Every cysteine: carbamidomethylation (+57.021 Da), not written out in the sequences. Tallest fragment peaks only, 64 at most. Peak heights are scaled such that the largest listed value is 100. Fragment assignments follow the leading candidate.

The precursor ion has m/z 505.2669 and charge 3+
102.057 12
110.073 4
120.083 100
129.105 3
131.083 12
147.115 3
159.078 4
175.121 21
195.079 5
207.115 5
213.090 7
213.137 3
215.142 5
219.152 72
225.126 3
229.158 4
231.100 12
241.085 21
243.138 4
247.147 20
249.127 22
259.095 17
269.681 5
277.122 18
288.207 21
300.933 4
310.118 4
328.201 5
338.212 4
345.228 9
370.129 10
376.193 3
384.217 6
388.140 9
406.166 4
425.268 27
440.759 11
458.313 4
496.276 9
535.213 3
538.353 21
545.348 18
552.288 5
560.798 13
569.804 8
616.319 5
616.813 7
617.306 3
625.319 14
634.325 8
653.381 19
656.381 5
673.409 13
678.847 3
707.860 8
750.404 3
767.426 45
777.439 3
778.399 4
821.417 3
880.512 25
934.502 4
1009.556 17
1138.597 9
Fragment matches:
  175.121 y1 +R
  288.207 y2 +L
  425.268 y3 +H
  213.137 y3 2+
  538.353 y4 +L
  269.681 y4 2+
  653.381 y5 +D
  767.426 y6 +N
  384.217 y6 2+
  880.512 y7 +L
  440.759 y7 2+
  1009.556 y8 +E
  1138.597 y9 +E
  569.804 y9 2+
  634.325 y10 2+ +E
  707.860 y11 2+ +F
  247.147 b2 +VF
  376.193 b3 +E
  750.404 y6-NH3
  496.276 y8-H2O 2+
  560.798 y9-H2O 2+
  625.319 y10-H2O 2+
  219.152 a2
  215.142 internal-EL-CO
  225.126 internal-EL-H2O
  231.100 internal-EE-CO
  241.085 internal-EE-H2O
  243.138 internal-EL
  249.127 internal-FE-CO
  259.095 internal-EE
  277.122 internal-FE
  370.129 internal-EEE-H2O
  388.140 internal-EEE
  406.166 internal-FEE
  535.213 internal-FEEE
  102.057 immonium E
  110.073 immonium H
  120.083 immonium F
Best match: VFEEELNDLHLR
ID confidence: 99%
Lower-ranked matches: none
Molecular formula: C67H104N18O22 | Precursor mass error: +14.3 ppm | Share of listed intensity explained: 81% | Cleavages seen: 11 of 11 | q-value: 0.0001 | Precursor neutral mass: 1512.779 Da | Residues whose order the peaks leave open: none

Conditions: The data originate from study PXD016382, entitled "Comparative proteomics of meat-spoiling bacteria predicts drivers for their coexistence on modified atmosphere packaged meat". The sample: material: bacterial cells; medium: meat simulation medium; time: exponential growth phase. Digested with trypsin. Data were collected with HCD fragmentation on Q Exactive HF-X.